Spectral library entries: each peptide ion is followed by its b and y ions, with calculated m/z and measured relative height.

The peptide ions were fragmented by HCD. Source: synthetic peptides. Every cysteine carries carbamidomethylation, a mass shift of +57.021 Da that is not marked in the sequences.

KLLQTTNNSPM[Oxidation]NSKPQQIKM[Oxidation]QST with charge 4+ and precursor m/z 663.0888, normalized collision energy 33
120.066 26 y1
207.098 17 y2
242.186 26 b2
335.156 13 y3
355.270 53 b3
457.259 64 b8²⁺
482.192 30 y4
483.329 38 b4
490.247 13 y8²⁺
500.775 98 b9²⁺
538.774 23 y9²⁺
550.604 34 y14³⁺
584.377 23 b5
602.821 11 y10²⁺
610.286 51 y5
622.819 11 b11²⁺
646.337 66 y11²⁺
680.690 6 b18³⁺
685.424 32 b6
723.371 32 y6
776.877 9 y13²⁺
799.467 85 b7
825.403 34 y14²⁺
851.429 17 y7
913.510 100 b8
1000.542 57 b9
1076.541 43 y9
1291.667 11 y11

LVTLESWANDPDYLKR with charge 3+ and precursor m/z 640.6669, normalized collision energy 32
175.119 17 y1
213.160 51 b2
290.184 2 y4²⁺
303.214 8 y2
314.207 16 b3
396.224 28 y6²⁺
416.298 8 y3
453.738 2 y7²⁺
510.759 4 y8²⁺
546.278 11 y9²⁺
579.361 25 y4
639.317 11 y10²⁺
682.833 18 y11²⁺
694.388 7 y5
747.355 16 y12²⁺
791.441 100 y6
803.897 6 y13²⁺
854.420 19 y14²⁺
903.955 3 y15²⁺
906.468 13 y7
1020.511 26 y8
1091.548 32 y9
1277.627 8 y10
1364.659 9 y11
1493.702 4 y12

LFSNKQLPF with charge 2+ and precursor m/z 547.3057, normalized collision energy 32
166.086 4 y1
261.160 12 b2
263.139 100 y2
348.192 1 b3
376.223 5 y3
462.235 1 b4
590.330 4 b5
632.377 3 y5
718.388 28 b6
746.420 3 y6
831.472 24 b7
833.452 15 y7
980.520 4 y8

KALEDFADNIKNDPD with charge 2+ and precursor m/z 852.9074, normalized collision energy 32
200.139 8 b2
231.098 100 y2
313.223 8 b3
346.124 14 y3
442.266 6 b4
460.167 3 y4
557.293 12 b5
588.262 21 y5
680.349 10 b12²⁺
701.346 4 y6
704.361 8 b6
737.862 33 b13²⁺
775.398 6 b7
786.389 3 b14²⁺
815.389 7 y7
890.425 14 b8
930.416 4 y8
1001.453 5 y9
1004.468 13 b9
1117.552 17 b10
1148.522 2 y10
1245.647 3 b11
1474.717 3 b13

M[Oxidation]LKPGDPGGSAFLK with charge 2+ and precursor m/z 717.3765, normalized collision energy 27
147.113 7 y1
260.197 7 y2
261.127 40 b2
389.222 27 b3
587.317 27 y12²⁺
658.323 53 b6
776.430 87 y8
1045.531 100 y11
1174.556 7 b12